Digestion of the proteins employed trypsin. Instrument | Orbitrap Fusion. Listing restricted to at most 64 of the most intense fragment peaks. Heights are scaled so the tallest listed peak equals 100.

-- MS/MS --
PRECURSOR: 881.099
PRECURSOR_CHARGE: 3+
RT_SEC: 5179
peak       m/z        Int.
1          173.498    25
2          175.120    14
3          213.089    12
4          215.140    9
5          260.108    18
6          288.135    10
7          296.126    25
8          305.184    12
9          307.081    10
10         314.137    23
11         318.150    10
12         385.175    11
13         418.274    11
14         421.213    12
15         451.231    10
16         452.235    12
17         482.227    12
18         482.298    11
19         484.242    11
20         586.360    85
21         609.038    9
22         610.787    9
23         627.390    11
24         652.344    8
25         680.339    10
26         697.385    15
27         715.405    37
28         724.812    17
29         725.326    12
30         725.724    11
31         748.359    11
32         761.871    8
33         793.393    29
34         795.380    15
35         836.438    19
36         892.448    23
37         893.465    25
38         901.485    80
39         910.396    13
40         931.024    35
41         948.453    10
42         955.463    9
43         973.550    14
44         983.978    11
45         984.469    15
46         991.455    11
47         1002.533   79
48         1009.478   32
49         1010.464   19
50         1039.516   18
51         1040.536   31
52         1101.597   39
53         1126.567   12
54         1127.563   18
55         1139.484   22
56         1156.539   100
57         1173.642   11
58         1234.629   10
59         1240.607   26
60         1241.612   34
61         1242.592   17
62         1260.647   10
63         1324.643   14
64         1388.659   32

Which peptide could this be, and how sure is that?
KEFFQDDVFPDTAVTWEPALSAK, 99%

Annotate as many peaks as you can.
[(305.18, "y3"), (418.27, "y4"), (586.36, "y6"), (715.41, "y7"), (901.49, "y8"), (1002.53, "y9"), (1101.60, "y10"), (680.34, "b5"), (795.38, "b6"), (910.40, "b7"), (1009.48, "b8"), (1156.54, "b9"), (697.39, "y7-H2O"), (991.46, "b8-H2O"), (213.09, "int. PD"), (288.14, "int. TW"), (296.13, "int. PDT-H2O"), (314.14, "int. PDT"), (385.18, "int. PDTA"), (484.24, "int. PDTAV")]

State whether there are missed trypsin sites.
The peptide has 1, after K1.